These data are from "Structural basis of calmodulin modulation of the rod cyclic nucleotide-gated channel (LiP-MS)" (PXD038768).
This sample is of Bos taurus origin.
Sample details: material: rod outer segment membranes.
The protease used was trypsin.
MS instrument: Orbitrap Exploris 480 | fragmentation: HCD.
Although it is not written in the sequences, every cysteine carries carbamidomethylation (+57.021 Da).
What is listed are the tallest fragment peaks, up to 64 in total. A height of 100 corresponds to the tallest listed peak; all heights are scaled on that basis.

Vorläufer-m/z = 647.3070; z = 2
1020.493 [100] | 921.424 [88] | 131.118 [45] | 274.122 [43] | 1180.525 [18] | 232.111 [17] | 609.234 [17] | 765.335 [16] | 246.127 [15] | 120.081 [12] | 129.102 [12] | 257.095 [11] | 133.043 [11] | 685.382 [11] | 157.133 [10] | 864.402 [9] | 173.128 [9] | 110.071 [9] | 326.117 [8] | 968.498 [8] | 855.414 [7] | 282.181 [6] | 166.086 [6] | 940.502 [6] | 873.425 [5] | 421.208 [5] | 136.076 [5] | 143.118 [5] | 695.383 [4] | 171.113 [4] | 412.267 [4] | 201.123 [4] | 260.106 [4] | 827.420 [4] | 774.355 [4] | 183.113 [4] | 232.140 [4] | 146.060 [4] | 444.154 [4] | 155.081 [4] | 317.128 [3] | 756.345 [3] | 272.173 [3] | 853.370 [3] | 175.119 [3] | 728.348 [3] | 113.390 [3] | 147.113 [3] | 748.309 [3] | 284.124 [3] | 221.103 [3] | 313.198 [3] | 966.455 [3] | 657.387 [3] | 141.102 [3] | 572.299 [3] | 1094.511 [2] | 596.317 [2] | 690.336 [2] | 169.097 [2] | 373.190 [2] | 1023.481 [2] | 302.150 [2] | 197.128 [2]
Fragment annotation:
mz,ion
1020.493,y9
921.424,y8
274.122,b2
1180.525,y10
232.111,CV-28 internal
609.234,y5
765.335,y6
246.127,a2
120.081,imm. F
133.043,imm. C(cam)
685.382,b6
864.402,y7
326.117,y2
968.498,b9
166.086,y1
940.502,a9
412.267,VGVR internal
260.106,CV internal
444.154,PGEC internal
155.081,PG internal
317.128,CVG internal
748.309,y6-17
284.124,PGE internal
313.198,GVR internal
657.387,a6
373.190,b3
ID: LCVGVRPGECF (very strong)
Molecular formula: C55H88N16O16S2
Error: -0.9 ppm
Cleavages seen: 8 of 10
Precursor neutral mass: 1292.599 Da
Order not shown by the fragments: P7-E9